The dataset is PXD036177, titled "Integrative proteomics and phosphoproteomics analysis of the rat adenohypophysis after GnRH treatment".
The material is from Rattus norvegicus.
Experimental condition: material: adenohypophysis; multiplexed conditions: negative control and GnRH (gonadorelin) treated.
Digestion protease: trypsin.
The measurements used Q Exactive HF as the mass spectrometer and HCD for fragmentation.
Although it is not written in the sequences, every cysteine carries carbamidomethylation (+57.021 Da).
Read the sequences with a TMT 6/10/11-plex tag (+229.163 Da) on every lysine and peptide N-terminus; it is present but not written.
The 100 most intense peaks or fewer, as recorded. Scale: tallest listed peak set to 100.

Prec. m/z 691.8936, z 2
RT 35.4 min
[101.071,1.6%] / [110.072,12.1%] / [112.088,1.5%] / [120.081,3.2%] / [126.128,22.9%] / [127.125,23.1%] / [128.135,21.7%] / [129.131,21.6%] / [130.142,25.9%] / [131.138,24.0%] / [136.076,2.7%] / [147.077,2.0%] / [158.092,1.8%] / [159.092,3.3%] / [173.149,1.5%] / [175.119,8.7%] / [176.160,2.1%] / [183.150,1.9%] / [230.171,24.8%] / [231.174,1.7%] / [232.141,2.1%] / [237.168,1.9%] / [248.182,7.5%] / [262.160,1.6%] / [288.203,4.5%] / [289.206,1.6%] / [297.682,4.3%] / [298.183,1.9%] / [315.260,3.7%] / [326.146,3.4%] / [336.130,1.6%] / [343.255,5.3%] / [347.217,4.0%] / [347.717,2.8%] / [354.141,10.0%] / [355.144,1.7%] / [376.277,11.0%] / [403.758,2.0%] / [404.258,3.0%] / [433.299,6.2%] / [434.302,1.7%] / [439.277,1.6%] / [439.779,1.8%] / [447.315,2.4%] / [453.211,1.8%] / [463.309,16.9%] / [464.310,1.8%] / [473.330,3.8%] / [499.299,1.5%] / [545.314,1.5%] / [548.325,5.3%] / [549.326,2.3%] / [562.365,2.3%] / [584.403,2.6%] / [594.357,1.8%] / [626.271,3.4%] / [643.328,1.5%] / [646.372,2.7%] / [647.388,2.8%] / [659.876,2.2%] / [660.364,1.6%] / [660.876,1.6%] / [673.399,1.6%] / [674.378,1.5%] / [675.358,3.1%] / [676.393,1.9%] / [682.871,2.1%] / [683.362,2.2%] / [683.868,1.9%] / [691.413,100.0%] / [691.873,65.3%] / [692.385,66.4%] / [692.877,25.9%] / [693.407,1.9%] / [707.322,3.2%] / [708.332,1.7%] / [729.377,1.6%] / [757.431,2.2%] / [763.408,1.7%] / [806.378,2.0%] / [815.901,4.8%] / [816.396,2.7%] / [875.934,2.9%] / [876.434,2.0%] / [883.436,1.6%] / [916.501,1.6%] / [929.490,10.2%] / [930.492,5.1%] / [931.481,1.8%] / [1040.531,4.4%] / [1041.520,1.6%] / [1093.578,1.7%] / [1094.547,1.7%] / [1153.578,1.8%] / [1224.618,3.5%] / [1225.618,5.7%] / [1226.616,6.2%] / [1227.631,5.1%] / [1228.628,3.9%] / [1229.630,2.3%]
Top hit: IHLDVCQLR - 99%
PTMs: only the fixed ones; Calculated monoisotopic mass: 1381.7703 Da; Cleavages seen: 4 of 8; Protein match: UDP-GalNAc:beta-1,3-N-acetylgalactosaminyltransferase 1 (B3galnt1, Q6AY39); Organism: Rattus norvegicus; Order taken from the database: H2-D4, V5-Q7
Marked peaks:
reporter	130.142
cleaved tag	230.171
reporter	131.138
reporter	127.125
reporter	126.128
reporter	128.135
reporter	129.131
imm H	110.072
y1	175.119
b1	343.255
y2	288.203
y8	1040.531
a1	315.260
y5	675.358
y1-NH3	158.092
cleaved tag iso1	231.174
imm Q	101.071
y2 iso1	289.206
imm R-NH3	112.088